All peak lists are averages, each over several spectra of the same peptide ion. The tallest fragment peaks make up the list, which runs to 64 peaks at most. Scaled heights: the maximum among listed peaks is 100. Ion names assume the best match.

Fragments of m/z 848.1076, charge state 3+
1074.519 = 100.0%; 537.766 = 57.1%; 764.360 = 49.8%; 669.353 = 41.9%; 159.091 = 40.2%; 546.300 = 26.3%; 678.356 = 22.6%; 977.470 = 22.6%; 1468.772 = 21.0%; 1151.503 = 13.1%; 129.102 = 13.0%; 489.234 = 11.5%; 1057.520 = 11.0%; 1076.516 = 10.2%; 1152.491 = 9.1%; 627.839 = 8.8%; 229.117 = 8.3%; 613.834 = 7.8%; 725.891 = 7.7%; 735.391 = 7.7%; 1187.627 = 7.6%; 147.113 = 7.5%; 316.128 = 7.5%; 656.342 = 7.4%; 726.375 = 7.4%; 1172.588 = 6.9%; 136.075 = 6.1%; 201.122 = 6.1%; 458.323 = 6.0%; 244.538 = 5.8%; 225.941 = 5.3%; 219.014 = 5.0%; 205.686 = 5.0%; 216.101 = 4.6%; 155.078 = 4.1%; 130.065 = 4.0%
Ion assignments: 147.113 y1 +K; 977.470 y8; 489.234 y8++; 1074.519 y9 +P; 537.766 y9++; 1187.627 y10 +L; 726.375 y12++ +YT; 546.300 b10++; 627.839 b11++ +Y; 678.356 b12++ +T; 1468.772 b13 +L; 129.102 y1-H2O; 1057.520 y9-NH3; 669.353 b12-H2O++; 725.891 b13-H2O++; 136.075 immonium Y
What it could be: {"AKGQPREPQVYTLPPSREEMTK": 0.90}
Chemical formula: C110H180N32O35S
Monoisotopic mass: 2541.3010 Da
Residues whose order the peaks leave open: A1-V10, P15-T21

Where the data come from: Fragmentation = HCD.